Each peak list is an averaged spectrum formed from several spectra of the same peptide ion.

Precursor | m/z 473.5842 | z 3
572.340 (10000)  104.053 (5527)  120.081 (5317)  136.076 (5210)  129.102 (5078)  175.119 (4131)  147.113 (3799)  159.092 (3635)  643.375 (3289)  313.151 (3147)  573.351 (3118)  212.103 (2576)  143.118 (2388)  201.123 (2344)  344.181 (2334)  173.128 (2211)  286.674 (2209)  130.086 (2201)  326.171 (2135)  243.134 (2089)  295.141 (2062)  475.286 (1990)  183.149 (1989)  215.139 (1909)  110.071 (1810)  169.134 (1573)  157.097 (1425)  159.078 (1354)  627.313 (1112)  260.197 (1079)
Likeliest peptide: IETMLGMAPNTLK
How sure: 99%
Modifications: none; Matched intensity: 63%; Backbone bonds with an ion: 7 of 12; Taxon: Escherichia coli
Assigned peaks:
imm(M)	104.053
y1-H2O	129.102
y1-NH3	130.086
y1	147.113
PN internal	212.103
a2	215.139
b2	243.134
y2	260.197
y5^2	286.674
PNT-H2O internal	295.141
PNT internal	313.151
b3-H2O	326.171
b3	344.181
y4	475.286
y5	572.340
y5+i	573.351
b6-H2O	627.313
y6	643.375

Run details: The sample comes from Escherichia coli. The fragments were produced by HCD.